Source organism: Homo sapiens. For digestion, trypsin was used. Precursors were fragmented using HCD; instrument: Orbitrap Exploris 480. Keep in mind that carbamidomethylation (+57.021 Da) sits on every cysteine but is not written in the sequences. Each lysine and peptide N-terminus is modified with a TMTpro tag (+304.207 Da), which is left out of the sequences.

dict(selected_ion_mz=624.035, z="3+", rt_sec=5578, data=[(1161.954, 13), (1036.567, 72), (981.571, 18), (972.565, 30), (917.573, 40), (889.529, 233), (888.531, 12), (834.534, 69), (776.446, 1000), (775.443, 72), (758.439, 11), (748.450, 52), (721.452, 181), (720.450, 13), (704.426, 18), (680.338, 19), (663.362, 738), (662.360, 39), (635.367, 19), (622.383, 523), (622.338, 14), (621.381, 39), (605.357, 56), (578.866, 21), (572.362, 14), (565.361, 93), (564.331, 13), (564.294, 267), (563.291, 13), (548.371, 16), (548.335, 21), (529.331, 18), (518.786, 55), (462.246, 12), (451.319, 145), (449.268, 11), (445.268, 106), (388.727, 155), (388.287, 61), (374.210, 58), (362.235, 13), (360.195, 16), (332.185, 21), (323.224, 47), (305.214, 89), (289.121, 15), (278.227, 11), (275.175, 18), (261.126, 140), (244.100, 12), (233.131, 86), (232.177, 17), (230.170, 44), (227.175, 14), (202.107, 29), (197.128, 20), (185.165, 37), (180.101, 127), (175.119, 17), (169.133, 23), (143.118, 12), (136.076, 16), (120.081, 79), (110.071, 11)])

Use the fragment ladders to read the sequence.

Charge 3+ and m/z 624.035 put the neutral mass of the precursor at 1869.083 Da.

y ladder as read from the C-terminus, with water plus a proton (19.018) as the base:
y1 451.319: +432.301 = K(+304.21)
y2 565.361: +114.042 = N
y3 622.383: +57.022 = G
y4 721.452: +99.069 = V
y5 834.534: +113.082 = L/I
y6 981.571: +147.037 = M(+15.99)
What remains between the final y ion and the whole peptide (MH+)? 888.52 = a gap, left open

b series, read from the N-terminus, beginning at a proton (1.007):
b1 362.235: +361.228 = G with the terminal +304.21
b2 449.268: +87.033 = S
b3 564.294: +115.026 = D
b4 663.362: +99.068 = V
b5 776.446: +113.084 = L/I
b6 889.529: +113.083 = L/I
b7 1036.567: +147.038 = M(+15.99)

Matched to GSDVIIM[Oxidation]LVGNK, 1869.089 Da calc. These steps cannot tell L from I.

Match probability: 99%
Interpreted peaks: 227.175 internal II, 233.131 internal IM[Oxidation]-CO, 261.126 internal IM[Oxidation], 305.214 whole tag, 360.195 internal M[Oxidation]LV, 362.235 b1, 374.210 internal IIM[Oxidation], 449.268 b2, 451.319 y1, 548.335 y2-NH3, 564.294 b3, 565.361 y2, 605.357 y3-NH3, 622.383 y3, 635.367 a4, 663.362 b4, 704.426 y4-NH3, 721.452 y4, 748.450 a5, 758.439 b5-H2O, 776.446 b5, 834.534 y5, 889.529 b6, 917.573 y6-CH4SO, 972.565 b7-CH4SO, 981.571 y6, 1036.567 b7